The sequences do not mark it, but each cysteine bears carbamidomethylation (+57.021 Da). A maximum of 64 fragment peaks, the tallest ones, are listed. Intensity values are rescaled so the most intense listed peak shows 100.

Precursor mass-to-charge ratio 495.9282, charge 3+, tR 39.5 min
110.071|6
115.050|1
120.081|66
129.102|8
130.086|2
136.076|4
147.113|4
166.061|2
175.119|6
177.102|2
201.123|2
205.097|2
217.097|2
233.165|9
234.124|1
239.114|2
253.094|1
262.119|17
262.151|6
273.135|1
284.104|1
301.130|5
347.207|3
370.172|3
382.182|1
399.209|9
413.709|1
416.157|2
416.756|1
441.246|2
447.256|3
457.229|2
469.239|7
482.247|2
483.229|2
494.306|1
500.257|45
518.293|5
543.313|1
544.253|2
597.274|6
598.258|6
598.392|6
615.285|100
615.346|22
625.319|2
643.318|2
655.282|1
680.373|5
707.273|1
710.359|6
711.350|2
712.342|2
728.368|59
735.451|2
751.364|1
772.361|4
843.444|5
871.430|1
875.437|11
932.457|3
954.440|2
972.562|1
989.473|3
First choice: YHDKVEVPASNVK (confidence 0.90)
Formula: C66H104N18O21; Calculated monoisotopic mass: 1484.7623 Da; Mass error: +0.3 ppm; Matched intensity: 14%; Measured neutral mass: 1484.763 Da; Termini: one end was not made by the enzyme; Stretches of unproven order: Y1-H2, S10-V12
Fragment assignments: 147.11 [y1], 447.26 [y4], 518.29 [y5], 615.35 [y6], 301.13 [b2], 416.16 [b3], 544.25 [b4], 643.32 [b5], 772.36 [b6], 871.43 [b7], 129.10 [y1-H2O], 130.09 [y1-NH3], 273.14 [a2], 110.07 [imm(H)], 136.08 [imm(Y)]

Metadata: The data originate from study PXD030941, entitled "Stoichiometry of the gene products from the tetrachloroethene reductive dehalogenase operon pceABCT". Enzyme: trypsin. Acquisition instrument: Orbitrap Exploris 480.